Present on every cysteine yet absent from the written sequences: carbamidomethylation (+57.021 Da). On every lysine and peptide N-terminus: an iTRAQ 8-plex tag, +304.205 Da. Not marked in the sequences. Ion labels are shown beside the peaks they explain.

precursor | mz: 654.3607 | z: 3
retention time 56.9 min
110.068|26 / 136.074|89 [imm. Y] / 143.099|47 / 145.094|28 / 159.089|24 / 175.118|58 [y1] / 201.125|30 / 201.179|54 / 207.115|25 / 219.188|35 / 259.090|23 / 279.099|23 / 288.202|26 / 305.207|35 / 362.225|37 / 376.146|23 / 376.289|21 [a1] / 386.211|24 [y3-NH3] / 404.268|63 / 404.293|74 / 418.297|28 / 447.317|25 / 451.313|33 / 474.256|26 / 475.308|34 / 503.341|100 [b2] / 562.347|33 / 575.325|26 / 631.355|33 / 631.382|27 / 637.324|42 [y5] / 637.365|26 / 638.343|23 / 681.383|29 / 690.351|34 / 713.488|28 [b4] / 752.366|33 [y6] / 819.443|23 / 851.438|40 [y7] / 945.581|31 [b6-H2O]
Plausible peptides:
1. VVPLYSFVDYAIDR (90%)
Modified residues: only the fixed ones; Molecular formula: C86[13C]7H141N20[15N]O25; Calculated mass: 1960.0613 Da; Error: -0.5 ppm; Matched intensity: 32%; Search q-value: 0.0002; Source protein: Uncharacterized protein (Ahy_B03g061946, A0A444ZST8); Residues: 357-370; Taxon: Arachis hypogaea; Order taken from the database: V1-V2, P3-L4, Y5-F7, Y10-D13

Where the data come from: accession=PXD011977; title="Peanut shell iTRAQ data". Sampled organism(s): Arachis hypogaea. The sample: run type: fraction series; material: shell; extract: high-pH reversed-phase peptide fraction; itraq channels: mixed treatment conditions. The digest was prepared with trypsin. Acquisition was done on TripleTOF 5600.